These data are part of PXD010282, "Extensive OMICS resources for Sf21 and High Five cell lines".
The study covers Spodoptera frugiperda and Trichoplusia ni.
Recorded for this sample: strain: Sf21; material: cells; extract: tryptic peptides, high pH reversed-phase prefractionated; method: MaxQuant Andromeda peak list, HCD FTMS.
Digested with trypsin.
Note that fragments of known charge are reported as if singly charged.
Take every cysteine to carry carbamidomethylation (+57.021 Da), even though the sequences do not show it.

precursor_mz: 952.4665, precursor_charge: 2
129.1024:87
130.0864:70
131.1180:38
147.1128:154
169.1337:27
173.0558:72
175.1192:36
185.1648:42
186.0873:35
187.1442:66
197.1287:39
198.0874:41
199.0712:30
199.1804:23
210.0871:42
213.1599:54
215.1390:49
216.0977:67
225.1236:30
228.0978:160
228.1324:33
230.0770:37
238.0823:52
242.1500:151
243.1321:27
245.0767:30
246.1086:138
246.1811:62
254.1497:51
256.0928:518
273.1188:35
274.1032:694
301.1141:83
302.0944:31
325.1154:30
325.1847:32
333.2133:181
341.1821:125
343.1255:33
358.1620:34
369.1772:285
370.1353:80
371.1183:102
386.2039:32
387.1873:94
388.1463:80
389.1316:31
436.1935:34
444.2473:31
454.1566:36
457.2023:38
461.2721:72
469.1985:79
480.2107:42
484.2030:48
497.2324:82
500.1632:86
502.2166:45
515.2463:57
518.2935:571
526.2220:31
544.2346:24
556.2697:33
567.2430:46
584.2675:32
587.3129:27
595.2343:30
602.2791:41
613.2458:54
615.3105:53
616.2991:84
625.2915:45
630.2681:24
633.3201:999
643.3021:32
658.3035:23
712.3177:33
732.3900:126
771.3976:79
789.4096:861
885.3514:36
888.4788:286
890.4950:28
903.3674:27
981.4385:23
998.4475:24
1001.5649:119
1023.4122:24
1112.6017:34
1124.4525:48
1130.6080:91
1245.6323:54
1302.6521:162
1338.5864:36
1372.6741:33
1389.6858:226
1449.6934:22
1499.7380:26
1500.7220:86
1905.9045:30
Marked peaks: y1-H2O 129.1024, y1-NH3 130.0864, y1 147.1128, b2 173.0558, internal LV-CO 185.1648, internal GQ 186.0873, internal TL-CO 187.1442, internal TL-H2O 197.1287, internal QS-H2O 198.0874, internal LV 213.1599, internal TL 215.1390, internal QS 216.0977, internal EL-H2O 225.1236, internal LQ 242.1500, internal EL 243.1321, internal DE 245.0767, a3 246.1086, y2 246.1811, b3-H2O 256.0928, internal QSG 273.1188, b3 274.1032, internal N[+0.9840]GQ 301.1141, y3 333.2133, internal DEL 358.1620, b4-H2O 369.1772, internal LQSG 386.2039, b4 387.1873, internal QSGD 388.1463, internal SGDE 389.1316, y4-NH3 444.2473, y4 461.2721, b5-H2O 497.2324, b5 515.2463, y5 518.2935, b6-H2O 584.2675, b6 602.2791, y6-H2O 615.3105, y6-NH3 616.2991, y6 633.3201, y7 732.3900, y8-H2O 771.3976, y8 789.4096, b9-H2O 885.3514, y9 888.4788, b9 903.3674, b10-H2O 998.4475, y10 1001.5649, y11-H2O 1112.6017, y11 1130.6080, y12 1245.6323, y13 1302.6521, y14 1389.6858, y15-H2O 1499.7380, y15-NH3 1500.7220
Proposed peptide: DGTLQSGDELVGVN[+0.9840]GQSVK
Match probability: 99%
Lower-ranked matches: nothing close
Mods: deamidation on N14 | Elemental formula: C78H130N22O33 | Intensity explained: 79%